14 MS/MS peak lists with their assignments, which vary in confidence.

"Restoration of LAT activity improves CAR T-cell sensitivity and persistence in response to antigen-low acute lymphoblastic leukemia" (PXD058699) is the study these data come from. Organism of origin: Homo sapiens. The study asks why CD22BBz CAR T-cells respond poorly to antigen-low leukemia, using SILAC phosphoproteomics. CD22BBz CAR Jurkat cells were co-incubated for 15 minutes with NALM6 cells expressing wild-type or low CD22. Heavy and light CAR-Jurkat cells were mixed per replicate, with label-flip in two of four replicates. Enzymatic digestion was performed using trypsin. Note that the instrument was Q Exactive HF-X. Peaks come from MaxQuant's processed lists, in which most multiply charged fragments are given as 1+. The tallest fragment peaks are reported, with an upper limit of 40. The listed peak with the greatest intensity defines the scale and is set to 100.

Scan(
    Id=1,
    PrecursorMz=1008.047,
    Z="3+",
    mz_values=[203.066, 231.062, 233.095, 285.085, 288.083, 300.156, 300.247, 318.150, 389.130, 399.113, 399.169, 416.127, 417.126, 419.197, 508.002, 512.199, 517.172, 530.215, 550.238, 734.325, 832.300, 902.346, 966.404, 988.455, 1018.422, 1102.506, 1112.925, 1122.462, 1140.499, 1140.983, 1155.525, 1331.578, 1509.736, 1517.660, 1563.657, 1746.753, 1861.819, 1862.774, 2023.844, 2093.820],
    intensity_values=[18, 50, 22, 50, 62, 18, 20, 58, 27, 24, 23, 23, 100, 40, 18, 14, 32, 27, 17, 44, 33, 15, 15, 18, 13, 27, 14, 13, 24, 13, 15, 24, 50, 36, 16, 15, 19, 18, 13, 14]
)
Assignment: DDGELGGNFLHSFQNDNYS(+79.97)PSMTMS(+79.97)V [55%]; DDGELGGNFLHSFQNDNY(+79.97)SPSMTMS(+79.97)V [40%]
Protein: Single-stranded DNA-binding protein 3 (SSBP3, Q9BWW4)
Fragment matches (best match):
  203.066 a2
  231.062 b2
  233.095 int MT
  285.085 y2
  288.083 b3
  300.156 int GEL
  318.150 y3-H3PO4
  389.130 a4
  399.113 b4-H2O
  416.127 y3
  417.126 b4
  419.197 y4-H3PO4
  512.199 b5-H2O
  517.172 y4
  530.215 b5
  550.238 y5-H3PO4
  734.325 y7-H3PO4
  832.300 y7
  1155.525 b11
  1517.660 b14
  1746.753 b16
  2023.844 b18

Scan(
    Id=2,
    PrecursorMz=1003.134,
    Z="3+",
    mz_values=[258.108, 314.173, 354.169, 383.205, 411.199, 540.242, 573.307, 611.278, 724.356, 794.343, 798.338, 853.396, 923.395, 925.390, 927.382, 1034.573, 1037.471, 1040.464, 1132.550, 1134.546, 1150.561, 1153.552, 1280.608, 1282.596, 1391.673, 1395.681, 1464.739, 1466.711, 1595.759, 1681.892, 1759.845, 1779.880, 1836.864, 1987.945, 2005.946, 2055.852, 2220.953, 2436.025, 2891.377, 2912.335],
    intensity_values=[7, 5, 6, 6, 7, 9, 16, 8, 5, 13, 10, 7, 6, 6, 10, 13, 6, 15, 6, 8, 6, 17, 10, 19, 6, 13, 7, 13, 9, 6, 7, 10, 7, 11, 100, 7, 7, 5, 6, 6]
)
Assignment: QELANSSDATLPDRPLS(+79.97)PPLT(+79.97)APPTMK [55%]
Fragment matches:
  258.108 b2
  354.169 b3-NH3
  573.307 y5
  1034.573 y10-H3PO4
  1132.550 y10
  1595.759 b15
  1779.880 y16-H3PO4

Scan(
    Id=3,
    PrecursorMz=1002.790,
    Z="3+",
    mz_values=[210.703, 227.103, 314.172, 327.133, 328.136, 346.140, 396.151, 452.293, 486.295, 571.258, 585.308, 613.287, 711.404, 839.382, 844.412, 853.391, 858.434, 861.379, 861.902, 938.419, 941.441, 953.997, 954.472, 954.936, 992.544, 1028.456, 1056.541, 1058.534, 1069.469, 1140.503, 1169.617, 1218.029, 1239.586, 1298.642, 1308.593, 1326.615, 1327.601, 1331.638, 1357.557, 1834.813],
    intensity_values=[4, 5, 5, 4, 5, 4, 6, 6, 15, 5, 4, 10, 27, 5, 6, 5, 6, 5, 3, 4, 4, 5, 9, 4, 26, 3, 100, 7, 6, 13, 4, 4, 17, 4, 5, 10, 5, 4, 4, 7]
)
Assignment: KEEPEPETEAVSSS(+79.97)QEIPTM(+15.99)PQPIEK [50%]; KEEPEPETEAVSS(+79.97)SQEIPTM(+15.99)PQPIEK [30%]; KEEPEPETEAVS(+79.97)SSQEIPTM(+15.99)PQPIEK [10%]
Protein: Zinc finger MYND domain-containing protein 11 (ZMYND11, Q15326)
Fragment matches (best match):
  227.103 int EP
  486.295 y4
  571.258 int PTM(+15.99)PQ
  585.308 y10²⁺
  613.287 b5
  711.404 y6
  839.382 b7
  858.434 y7
  992.544 y9-CH4SO
  1056.541 y9
  1069.469 b9
  1140.503 b10
  1169.617 y10
  1239.586 b11
  1298.642 y11
  1308.593 b12-H2O
  1326.615 b12

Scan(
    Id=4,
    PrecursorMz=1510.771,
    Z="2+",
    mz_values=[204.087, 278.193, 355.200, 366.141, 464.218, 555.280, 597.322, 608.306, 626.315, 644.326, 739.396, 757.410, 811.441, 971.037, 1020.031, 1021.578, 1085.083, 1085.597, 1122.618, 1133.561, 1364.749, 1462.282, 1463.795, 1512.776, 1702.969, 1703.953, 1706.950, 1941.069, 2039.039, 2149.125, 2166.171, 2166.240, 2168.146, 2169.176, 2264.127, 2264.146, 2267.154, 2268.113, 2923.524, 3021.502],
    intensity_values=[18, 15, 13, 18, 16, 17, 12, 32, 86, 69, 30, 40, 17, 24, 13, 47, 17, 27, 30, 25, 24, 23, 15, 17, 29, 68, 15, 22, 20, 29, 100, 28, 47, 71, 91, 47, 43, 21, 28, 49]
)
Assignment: AAESLTAIPEPAS(+79.97)PQLLETPIHASQIQK [90%]
Protein: Mediator of DNA damage checkpoint protein 1 (MDC1, Q14676)
Fragment matches:
  555.280 b6-H2O
  626.315 b7-H2O
  644.326 b7
  739.396 b8-H2O
  757.410 b8
  811.441 y7
  1021.578 y9
  1122.618 y10
  1364.749 y12
  1702.969 y15
  2166.171 y20-H3PO4
  2264.127 y20

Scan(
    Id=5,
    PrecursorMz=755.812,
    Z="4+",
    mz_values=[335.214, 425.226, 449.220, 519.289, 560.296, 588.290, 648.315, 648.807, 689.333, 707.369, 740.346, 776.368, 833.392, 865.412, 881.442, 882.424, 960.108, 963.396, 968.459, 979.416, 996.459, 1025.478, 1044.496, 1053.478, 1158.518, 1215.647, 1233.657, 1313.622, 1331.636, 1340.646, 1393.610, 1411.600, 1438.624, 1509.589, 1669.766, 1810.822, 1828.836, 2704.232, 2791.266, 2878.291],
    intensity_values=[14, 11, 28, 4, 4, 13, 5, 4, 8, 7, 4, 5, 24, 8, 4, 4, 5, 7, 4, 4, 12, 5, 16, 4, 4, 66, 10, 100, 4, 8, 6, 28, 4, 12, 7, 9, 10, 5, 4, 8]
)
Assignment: RGPNYTSGYGTNSELS(+79.97)NPS(+79.97)ETESERK [35%]; RGPNYTSGYGTNSELS(+79.97)NPSET(+79.97)ESERK [20%]; RGPNYTSGYGTNS(+79.97)ELSNPS(+79.97)ETESERK [10%]; RGPNYTSGYGTNS(+79.97)ELSNPSET(+79.97)ESERK [5%]
Fragment matches (best match):
  425.226 b4
  519.289 y4
  560.296 a5
  588.290 b5
  689.333 b6
  776.368 b7
  833.392 b8
  968.459 a9
  996.459 b9
  1025.478 a10
  1044.496 y9-H3PO4
  1053.478 b10
  1438.624 y12-H3PO4

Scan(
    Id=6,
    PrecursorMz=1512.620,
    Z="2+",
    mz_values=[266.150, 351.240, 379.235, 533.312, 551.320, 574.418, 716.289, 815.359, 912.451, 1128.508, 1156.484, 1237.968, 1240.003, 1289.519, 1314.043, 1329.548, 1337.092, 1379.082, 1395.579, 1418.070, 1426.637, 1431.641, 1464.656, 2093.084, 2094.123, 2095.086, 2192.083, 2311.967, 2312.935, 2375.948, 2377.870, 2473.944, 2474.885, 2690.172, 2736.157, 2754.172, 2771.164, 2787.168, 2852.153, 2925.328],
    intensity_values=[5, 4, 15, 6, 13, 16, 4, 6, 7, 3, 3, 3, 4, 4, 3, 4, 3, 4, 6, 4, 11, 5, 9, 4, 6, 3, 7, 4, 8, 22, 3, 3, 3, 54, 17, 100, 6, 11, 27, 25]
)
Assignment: TAPPALPTGYDS(+79.97)EEEEESRPM(+15.99)SYDEK [30%]; TAPPALPT(+79.97)GYDSEEEEESRPM(+15.99)SYDEK [15%]; TAPPALPTGYDSEEEEESRPM(+15.99)S(+79.97)YDEK [5%]
Fragment matches (best match):
  266.150 int APP
  379.235 int PPAL
  533.312 b6-H2O
  551.320 b6
  1128.508 y9
  1329.548 y22²⁺
  1418.070 y24-NH3²⁺
  2375.948 y20-H3PO4
  2473.944 y20
  2754.172 y24-H3PO4
  2852.153 y24

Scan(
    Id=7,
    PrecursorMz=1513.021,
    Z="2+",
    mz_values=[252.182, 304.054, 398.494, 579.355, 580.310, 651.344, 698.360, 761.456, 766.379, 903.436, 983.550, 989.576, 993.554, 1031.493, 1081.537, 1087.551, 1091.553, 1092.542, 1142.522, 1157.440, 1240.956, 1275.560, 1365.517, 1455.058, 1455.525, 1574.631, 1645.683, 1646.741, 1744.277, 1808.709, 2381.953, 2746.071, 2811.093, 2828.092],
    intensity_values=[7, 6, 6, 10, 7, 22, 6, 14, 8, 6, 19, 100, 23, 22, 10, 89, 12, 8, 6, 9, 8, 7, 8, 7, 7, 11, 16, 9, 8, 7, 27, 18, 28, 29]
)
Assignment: EGM(+15.99)NPS(+79.97)YDEYADS(+79.97)DEDQHDAYLER [70%]; EGM(+15.99)NPSY(+79.97)DEYADS(+79.97)DEDQHDAYLER [15%]
Protein: FACT complex subunit SSRP1 (SSRP1, Q08945)
Fragment matches (best match):
  580.310 y4
  651.344 y5
  766.379 y6
  903.436 y7
  1031.493 y8
  1157.440 y18²⁺
  1275.560 y10
  1574.631 y13-H3PO4
  1645.683 y14-H3PO4

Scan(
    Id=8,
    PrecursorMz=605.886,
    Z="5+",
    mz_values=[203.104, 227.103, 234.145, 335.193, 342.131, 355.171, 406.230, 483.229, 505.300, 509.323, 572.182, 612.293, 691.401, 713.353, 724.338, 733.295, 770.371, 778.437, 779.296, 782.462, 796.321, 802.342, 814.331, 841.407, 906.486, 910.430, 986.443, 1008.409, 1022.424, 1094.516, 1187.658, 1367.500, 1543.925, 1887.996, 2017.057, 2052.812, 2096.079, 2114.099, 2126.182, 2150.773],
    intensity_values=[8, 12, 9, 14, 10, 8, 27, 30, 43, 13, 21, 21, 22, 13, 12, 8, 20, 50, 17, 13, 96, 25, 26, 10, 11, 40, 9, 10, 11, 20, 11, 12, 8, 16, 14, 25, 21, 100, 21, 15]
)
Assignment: ES(+79.97)RQESDPEDDDVKKPALQSSVVATSK [70%]; ESRQES(+79.97)DPEDDDVKKPALQSSVVATSK [30%]
Protein: Pinin (PNN, Q9H307)
Fragment matches (best match):
  227.103 int PE
  234.145 y2
  335.193 y3
  342.131 int DPE
  355.171 b3-H3PO4
  406.230 y4
  483.229 b4-H3PO4
  505.300 y5
  572.182 int PEDDD
  691.401 y7
  778.437 y8
  814.331 b7-H3PO4
  906.486 y9
  1187.658 y12
  1887.996 y18
  2017.057 y19
  2096.079 y20-H2O
  2114.099 y20

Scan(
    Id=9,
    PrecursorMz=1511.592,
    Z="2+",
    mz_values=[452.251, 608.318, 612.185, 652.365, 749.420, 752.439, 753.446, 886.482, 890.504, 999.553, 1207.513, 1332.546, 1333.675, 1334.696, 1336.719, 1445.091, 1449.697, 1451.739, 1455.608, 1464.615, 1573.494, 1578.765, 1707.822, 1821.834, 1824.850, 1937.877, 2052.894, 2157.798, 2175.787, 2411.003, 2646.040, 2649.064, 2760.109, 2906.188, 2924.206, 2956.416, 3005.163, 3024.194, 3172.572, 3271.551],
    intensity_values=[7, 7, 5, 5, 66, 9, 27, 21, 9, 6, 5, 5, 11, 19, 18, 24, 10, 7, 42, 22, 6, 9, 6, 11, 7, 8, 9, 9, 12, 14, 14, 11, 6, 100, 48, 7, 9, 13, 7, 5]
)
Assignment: S(+79.97)GVSSDNEDDDDEEDGNYLHPSLFASK [50%]; SGVSS(+79.97)DNEDDDDEEDGNYLHPSLFASK [20%]; SGVS(+79.97)SDNEDDDDEEDGNYLHPSLFASK [20%]
Protein: Splicing factor, suppressor of white-apricot homolog (SFSWAP, Q12872)
Fragment matches (best match):
  452.251 y4
  652.365 y6
  749.420 y7
  886.482 y8
  999.553 y9
  1333.675 y12
  1821.834 y16
  2175.787 b20-H3PO4

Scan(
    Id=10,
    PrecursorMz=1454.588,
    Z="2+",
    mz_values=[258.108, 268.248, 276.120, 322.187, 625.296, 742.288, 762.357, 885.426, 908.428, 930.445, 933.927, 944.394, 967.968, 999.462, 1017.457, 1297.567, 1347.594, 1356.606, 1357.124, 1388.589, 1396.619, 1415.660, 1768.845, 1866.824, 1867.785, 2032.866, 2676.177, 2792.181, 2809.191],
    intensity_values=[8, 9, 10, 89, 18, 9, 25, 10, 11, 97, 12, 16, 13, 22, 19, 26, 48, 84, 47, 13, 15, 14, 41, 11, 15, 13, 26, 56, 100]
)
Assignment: VDSSTNSSPS(+79.97)PQQSESLS(+79.97)PAHTSDFR [80%]
Fragment matches:
  258.108 int SST-H2O
  276.120 int SST
  322.187 y2
  625.296 y5
  762.357 y6
  930.445 y8
  944.394 b10-H3PO4
  999.462 y9-H3PO4
  1297.567 y11
  1415.660 y13-H3PO4
  1768.845 y16-H3PO4
  1866.824 y16
  2032.866 y18-H3PO4

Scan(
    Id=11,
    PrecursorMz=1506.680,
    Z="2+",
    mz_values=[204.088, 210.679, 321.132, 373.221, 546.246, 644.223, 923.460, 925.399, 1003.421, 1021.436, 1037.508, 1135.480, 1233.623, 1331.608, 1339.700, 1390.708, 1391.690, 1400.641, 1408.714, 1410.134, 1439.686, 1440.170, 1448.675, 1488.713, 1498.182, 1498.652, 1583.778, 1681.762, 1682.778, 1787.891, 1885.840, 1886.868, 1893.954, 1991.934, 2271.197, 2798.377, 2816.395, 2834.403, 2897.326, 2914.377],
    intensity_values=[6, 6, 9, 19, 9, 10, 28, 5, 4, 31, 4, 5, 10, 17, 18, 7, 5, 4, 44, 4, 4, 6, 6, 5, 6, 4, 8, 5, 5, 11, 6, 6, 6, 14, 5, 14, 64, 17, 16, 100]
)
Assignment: HGGS(+79.97)PQPLATTPLSQEPVNPPSEAS(+79.97)PTR [80%]; HGGS(+79.97)PQPLATTPLSQEPVNPPS(+79.97)EASPTR [10%]
Protein: Serine/arginine repetitive matrix protein 2 (SRRM2, Q9UQ35)
Fragment matches (best match):
  321.132 b4-H3PO4
  373.221 y3
  546.246 b6-H3PO4
  644.223 b6
  923.460 y9-H3PO4
  925.399 b9
  1003.421 y9-H2O
  1021.436 y9
  1037.508 y10-H3PO4
  1135.480 y10
  1233.623 y12-H3PO4
  1331.608 y12
  1400.641 y26-H2O²⁺
  1498.182 parent-NH3²⁺
  1583.778 b16-H3PO4
  1681.762 b16
  1682.778 b16 isotope
  1787.891 y17-H3PO4
  1893.954 b19-H3PO4
  1991.934 b19
  2271.197 y22-H3PO4

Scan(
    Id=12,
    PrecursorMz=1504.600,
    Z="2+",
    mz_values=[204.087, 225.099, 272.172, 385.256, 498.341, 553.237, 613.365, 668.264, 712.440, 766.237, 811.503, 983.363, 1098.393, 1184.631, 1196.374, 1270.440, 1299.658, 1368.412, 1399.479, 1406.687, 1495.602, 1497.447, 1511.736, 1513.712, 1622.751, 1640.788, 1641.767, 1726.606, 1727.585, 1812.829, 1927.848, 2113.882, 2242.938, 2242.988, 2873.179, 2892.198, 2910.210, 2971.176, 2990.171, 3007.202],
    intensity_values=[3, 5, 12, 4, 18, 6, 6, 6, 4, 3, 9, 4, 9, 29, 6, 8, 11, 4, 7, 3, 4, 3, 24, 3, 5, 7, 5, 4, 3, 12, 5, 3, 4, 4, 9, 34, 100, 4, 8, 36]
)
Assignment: HSTS(+79.97)GTDEGEDGDEPDDGSNDVVDLLPR [45%]; HST(+79.97)SGTDEGEDGDEPDDGSNDVVDLLPR [30%]; HSTSGT(+79.97)DEGEDGDEPDDGSNDVVDLLPR [20%]; HS(+79.97)TSGTDEGEDGDEPDDGSNDVVDLLPR [5%]
Protein: Cytoskeleton-associated protein 5 (CKAP5, Q14008)
Fragment matches (best match):
  225.099 b2
  272.172 y2
  385.256 y3
  498.341 y4
  553.237 b6-H3PO4
  613.365 y5
  668.264 b7-H3PO4
  712.440 y6
  766.237 b7
  811.503 y7
  983.363 b10-H3PO4
  1098.393 b11-H3PO4
  1184.631 y11
  1196.374 b11
  1270.440 b13-H3PO4
  1299.658 y12
  1368.412 b13
  1399.479 b14-H3PO4
  1495.602 parent-H2O²⁺
  1497.447 b14
  1511.736 y14
  1622.751 y15-H2O
  1640.788 y15
  1726.606 b17-H3PO4
  1812.829 y17
  1927.848 y18
  2113.882 y20
  2242.938 y21

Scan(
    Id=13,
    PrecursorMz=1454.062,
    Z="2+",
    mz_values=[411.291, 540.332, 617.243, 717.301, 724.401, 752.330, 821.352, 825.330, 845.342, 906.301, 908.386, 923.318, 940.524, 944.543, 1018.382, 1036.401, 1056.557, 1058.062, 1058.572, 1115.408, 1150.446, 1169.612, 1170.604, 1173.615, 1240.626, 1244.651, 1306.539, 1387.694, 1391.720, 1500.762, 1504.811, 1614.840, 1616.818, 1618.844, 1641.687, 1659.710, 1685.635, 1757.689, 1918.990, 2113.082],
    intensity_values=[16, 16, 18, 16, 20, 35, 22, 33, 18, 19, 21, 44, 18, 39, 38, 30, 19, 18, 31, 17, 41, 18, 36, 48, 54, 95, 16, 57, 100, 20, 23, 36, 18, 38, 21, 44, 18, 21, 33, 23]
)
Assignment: DDGEMGGNFLNPFQSESYS(+79.97)PSMTMSV [50%]
Fragment matches:
  752.330 y7
  821.352 y8-H3PO4
  923.318 b9
  1018.382 b10-H2O
  1036.401 b10
  1150.446 b11
  1659.710 y15-H3PO4
  1757.689 y15

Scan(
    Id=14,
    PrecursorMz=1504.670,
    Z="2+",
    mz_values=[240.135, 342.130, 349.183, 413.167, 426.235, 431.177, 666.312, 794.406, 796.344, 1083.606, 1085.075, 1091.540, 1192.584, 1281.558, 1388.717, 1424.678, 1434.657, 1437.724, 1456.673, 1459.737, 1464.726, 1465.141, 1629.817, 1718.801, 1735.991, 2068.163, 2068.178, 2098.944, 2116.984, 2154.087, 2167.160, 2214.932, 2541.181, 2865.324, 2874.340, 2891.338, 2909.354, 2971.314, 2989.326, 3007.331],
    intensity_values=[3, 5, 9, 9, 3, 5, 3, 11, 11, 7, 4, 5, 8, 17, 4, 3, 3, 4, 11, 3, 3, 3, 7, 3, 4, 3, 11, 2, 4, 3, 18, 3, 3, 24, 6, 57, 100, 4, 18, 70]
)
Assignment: (-17.03)-QEKPAEKPAETPVATS(+79.97)PTATDSTSGDSSR [80%]; (-17.03)-QEKPAEKPAETPVAT(+79.97)SPTATDSTSGDSSR [5%]
Protein: UV excision repair protein RAD23 homolog B (RAD23B, P54727)
Fragment matches (best match):
  349.183 y3
  666.312 b6
  794.406 b7
  796.344 y8
  1091.540 b10
  1192.584 b11
  1281.558 y13
  1388.717 b13
  1459.737 b14
  1629.817 b16-H3PO4
  1718.801 y18-H3PO4
  2116.984 y22-H3PO4
  2214.932 y22